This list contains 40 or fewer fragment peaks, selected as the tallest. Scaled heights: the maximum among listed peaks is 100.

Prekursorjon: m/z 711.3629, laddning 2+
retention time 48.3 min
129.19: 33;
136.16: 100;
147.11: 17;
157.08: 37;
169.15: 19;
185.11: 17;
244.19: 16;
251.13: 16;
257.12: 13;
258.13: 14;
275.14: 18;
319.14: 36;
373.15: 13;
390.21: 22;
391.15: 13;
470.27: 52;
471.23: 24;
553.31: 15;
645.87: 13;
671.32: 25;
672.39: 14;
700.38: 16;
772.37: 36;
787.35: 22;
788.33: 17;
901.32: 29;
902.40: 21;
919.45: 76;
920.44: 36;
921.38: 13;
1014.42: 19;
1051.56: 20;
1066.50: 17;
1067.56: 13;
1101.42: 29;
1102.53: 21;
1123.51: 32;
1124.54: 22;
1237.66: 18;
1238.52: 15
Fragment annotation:
  373.15 y3
  470.27 y4
  671.32 y6
  772.37 y7
  919.45 y8
  1066.50 y9
  1123.51 y10
  1237.66 y11
  185.11 b2
  258.13 y2-H2O
  553.31 y10-H2O^2
  157.08 a2
  672.39 y6+i
  920.44 y8+i
  1067.56 y9+i
  1124.54 y10+i
  1238.52 y11+i
Ranked matches: {"AINGFFTSNPPTR": 0.99}
PTMs: none; Error: +0.9 ppm; Intensity explained: 45%; Backbone bonds with an ion: 8 of 12; Protein's organism: Xenopus laevis; Observed mass: 1420.711 Da; Order not shown by the fragments: A1-I2, S8-N9, P11-R13

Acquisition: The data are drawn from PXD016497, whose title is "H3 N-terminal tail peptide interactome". The biological material was derived from Xenopus laevis. Conditions of this sample: material: egg extract; extract: biotinylated H3.3 N-terminal tail peptide pull-down, streptavidin beads. Proteolysis was carried out with trypsin. Fragmentation: HCD; instrument: Orbitrap Fusion. The fragment scans are low resolution (about ±0.5 m/z).